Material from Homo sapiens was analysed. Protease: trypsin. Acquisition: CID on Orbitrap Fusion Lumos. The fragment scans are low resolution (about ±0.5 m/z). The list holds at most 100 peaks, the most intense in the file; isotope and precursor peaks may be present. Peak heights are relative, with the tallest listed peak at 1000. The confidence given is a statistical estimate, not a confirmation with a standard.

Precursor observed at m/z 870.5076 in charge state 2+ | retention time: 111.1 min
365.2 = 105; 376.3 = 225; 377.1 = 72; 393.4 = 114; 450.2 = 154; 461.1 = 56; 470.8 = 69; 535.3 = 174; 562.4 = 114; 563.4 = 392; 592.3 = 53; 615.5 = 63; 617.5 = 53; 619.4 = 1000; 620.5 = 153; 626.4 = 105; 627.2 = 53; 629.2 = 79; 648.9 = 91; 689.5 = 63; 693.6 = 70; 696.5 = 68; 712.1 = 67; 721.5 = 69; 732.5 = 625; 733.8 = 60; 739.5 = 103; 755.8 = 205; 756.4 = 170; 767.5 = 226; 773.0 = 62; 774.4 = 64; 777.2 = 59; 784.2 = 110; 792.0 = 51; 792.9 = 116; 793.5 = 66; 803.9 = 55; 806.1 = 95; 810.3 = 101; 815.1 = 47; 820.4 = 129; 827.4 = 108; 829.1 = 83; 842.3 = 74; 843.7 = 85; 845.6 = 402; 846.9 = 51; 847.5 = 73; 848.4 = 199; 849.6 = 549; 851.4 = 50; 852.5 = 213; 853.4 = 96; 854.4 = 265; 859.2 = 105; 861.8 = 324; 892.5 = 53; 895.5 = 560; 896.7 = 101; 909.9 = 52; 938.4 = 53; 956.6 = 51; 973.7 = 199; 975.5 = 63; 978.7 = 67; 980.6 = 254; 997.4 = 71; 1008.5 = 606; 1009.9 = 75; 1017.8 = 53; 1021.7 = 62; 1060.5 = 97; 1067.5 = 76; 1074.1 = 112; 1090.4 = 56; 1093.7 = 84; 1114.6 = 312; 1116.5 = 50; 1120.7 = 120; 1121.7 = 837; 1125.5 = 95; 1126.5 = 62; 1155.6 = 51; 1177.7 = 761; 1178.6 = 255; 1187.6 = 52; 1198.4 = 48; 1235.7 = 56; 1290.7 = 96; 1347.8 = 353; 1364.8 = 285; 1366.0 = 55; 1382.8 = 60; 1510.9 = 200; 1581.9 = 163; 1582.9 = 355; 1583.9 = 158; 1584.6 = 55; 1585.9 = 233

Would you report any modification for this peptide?
Yes, the peptide bears a TMT 6/10/11-plex tag on the N-terminus and a TMT 6/10/11-plex tag on K12.

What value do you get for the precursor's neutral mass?
Take the m/z, subtract 1.00728, multiply what remains by 2, and you get 1739.001 Da.

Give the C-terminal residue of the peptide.
K = lysine.

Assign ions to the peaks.
365.2: a1, 376.3: y1, 377.1: y1 isotope, 393.4: b1, 450.2: b2, 535.3: a3, 562.4: y3, 563.4: b3, 592.3: a4, 619.4: y4, 732.5: y5, 739.5: a5, 767.5: b5, 845.6: y6, 861.8: parent-18^2, 895.5: b6, 896.7: b6 isotope, 956.6: y7-17, 973.7: y7, 980.6: a7, 1008.5: b7, 1093.7: a8, 1120.7: y8, 1121.7: b8, 1177.7: y9, 1235.7: b10, 1290.7: y10, 1347.8: y11, 1364.8: b11, 1366.0: b11 isotope

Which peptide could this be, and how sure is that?
(tmt)-YGLGFQIIGGEK(tmt) - 99%

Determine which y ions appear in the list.
y1, y3, y4, y5, y6, y7, y8, y9, y10 and y11.